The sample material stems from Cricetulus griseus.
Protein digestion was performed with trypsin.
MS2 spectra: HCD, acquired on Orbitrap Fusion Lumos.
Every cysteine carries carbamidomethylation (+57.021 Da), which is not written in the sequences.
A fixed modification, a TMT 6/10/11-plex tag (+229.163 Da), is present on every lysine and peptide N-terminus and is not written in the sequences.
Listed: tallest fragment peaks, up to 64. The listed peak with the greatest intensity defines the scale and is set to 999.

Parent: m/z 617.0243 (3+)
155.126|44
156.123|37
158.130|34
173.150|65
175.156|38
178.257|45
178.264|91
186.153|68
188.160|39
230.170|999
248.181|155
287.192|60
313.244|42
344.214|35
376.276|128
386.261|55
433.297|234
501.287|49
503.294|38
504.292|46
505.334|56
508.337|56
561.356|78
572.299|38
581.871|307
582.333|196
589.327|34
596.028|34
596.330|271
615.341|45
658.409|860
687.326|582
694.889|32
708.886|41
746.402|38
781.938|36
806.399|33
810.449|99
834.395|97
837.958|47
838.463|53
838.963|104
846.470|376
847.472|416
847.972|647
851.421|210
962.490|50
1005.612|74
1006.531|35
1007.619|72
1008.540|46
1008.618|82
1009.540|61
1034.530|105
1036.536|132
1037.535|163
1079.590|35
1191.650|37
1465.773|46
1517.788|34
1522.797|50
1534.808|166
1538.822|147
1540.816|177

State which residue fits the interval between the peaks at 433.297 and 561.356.
The gap equals 128.059 and corresponds to glutamine (Q), which has a residue mass of 128.059.

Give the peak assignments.
y1	376.276
y2	433.297
y3	561.356
y4	658.409
y5++	508.337
y6++	581.871
y12++	781.938
b1	287.192
b2	344.214
b6	572.299
b7	687.326
b8	834.395
b9	1191.650
b9++	596.330
b11++	708.886
a8	806.399
cleaved tag	230.170

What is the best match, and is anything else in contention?
* GGGGGGDFKPQGK 99%

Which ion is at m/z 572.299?
m/z 572.299, ion b6, the first 6 residues (GGGGGG), charge 1+.

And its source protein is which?
Nucleolin (Ncl, A0A8C2QPD9), residues 698 to 710.

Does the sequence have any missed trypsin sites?
None were missed.